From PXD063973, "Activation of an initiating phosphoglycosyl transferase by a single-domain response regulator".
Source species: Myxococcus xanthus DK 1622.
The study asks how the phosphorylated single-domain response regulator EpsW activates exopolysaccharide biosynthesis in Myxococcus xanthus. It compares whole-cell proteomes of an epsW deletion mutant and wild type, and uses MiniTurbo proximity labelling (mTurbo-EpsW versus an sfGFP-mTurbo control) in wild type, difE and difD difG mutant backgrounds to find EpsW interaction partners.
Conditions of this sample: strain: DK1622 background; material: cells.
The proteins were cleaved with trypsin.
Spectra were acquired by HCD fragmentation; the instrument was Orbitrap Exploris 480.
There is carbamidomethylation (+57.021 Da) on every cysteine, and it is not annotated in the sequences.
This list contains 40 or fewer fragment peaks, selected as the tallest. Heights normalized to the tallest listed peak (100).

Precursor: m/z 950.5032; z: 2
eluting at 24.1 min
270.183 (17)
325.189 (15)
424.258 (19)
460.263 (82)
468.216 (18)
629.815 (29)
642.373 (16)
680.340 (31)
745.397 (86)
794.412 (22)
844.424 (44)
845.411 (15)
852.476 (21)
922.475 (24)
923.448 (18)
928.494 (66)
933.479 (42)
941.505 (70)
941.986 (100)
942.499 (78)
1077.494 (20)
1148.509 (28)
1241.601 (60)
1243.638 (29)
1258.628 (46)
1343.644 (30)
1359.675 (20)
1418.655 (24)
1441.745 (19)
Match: VIGATVTPMAVDVADRER (0.90)
Modifications: none | Elemental formula: C80H138N24O27S | Theoretical neutral mass: 1898.9884 Da | Mass error: +1.8 ppm | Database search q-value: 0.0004 | Observed mass: 1898.992 Da
Assignments: 270.183 [b3], 424.258 [b5-H2O], 460.263 [y3], 629.815 [y11²⁺], 642.373 [b7], 680.340 [y12²⁺], 745.397 [y6], 844.424 [y16²⁺], 852.476 [b9-H2O], 941.505 [b10], 941.986 [prec-NH3²⁺], 1241.601 [y11-NH3], 1258.628 [y11], 1359.675 [y12]